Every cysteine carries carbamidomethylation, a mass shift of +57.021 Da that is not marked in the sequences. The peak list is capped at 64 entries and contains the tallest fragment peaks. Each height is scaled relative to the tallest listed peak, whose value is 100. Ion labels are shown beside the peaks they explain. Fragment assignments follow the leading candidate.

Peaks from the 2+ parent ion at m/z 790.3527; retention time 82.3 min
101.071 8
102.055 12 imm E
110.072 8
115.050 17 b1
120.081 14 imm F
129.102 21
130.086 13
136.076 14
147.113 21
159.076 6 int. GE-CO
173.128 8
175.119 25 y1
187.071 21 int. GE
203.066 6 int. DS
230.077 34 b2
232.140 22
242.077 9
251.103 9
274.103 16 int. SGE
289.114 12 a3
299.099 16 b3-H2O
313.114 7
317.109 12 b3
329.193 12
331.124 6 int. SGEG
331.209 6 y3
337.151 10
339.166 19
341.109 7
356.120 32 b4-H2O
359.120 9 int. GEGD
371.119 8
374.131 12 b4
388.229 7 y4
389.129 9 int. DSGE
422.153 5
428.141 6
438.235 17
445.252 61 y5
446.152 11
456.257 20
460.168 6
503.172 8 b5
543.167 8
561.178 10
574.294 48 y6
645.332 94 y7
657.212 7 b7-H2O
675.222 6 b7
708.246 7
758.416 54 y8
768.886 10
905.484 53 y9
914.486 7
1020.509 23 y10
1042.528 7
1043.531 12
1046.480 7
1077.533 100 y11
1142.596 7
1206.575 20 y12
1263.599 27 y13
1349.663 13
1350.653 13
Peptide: [Carbamyl]-ADSGEGDFLAEGGGVR
Reliability: 99%
PTMs: carbamylation on the N-terminus
Precursor error: -0.1 ppm

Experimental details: The sample comes from Homo sapiens. The experiment used HCD for fragmentation.